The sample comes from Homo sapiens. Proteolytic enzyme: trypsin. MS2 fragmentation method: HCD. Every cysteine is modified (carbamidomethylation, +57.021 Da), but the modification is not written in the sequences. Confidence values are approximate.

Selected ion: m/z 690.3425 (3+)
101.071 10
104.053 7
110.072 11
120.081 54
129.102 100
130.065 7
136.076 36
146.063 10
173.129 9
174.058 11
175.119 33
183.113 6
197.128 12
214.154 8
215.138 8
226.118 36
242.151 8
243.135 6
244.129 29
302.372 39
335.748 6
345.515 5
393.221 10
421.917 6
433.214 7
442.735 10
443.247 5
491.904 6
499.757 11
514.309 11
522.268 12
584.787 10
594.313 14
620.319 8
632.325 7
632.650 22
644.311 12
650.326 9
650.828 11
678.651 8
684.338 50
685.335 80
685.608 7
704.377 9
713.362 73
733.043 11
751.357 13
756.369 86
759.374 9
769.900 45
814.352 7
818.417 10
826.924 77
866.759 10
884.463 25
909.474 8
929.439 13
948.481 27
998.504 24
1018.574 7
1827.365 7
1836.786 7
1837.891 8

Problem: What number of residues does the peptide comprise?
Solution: Number of residues: 17.

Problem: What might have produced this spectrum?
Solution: [Acetyl]-MDKNIGEQLNKAYEAFR [99%]

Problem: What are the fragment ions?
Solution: 756.37 is y6, 685.34 is y5, 826.92 is y14^2+, 713.36 is y12^2+, 120.08 is imm(F), 684.34 is prec-18^3+, 769.90 is y13^2+, 136.08 is imm(Y), 175.12 is y1, 244.13 is int. DK, 948.48 is y16^2+, 884.46 is y7, 998.50 is y8, 594.31 is y15^3+, 522.27 is y4, 644.31 is b5, 499.76 is y8^2+, 174.06 is b1, 146.06 is a1, 101.07 is imm(Q), 818.42 is y14-17^2+, 442.74 is y7^2+, 393.22 is y3, 620.32 is y10^2+, 242.15 is int. QL, 214.15 is int. QL-28, 104.05 is imm(M)